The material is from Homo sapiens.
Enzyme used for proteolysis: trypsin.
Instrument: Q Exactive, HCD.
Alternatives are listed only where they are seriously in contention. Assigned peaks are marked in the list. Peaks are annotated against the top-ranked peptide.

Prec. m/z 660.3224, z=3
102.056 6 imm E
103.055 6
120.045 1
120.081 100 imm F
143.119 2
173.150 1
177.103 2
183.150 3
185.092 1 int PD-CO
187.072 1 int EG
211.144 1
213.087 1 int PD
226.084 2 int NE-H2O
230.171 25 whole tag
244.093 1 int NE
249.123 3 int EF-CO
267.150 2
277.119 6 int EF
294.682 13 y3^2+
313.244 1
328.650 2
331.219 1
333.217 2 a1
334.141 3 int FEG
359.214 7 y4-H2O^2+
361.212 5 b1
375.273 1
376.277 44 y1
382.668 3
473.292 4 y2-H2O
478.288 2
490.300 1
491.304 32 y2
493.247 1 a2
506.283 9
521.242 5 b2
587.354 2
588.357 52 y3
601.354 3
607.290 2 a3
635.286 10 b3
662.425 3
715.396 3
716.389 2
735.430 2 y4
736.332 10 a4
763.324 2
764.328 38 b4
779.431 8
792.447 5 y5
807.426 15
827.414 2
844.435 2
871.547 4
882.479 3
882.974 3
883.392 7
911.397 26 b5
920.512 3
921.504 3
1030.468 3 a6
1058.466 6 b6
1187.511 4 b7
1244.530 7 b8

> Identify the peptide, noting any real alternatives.
1) [TMT6plex]-MC[Carbamidomethyl]NEFFEGFPDK[TMT6plex] (very high, 99%)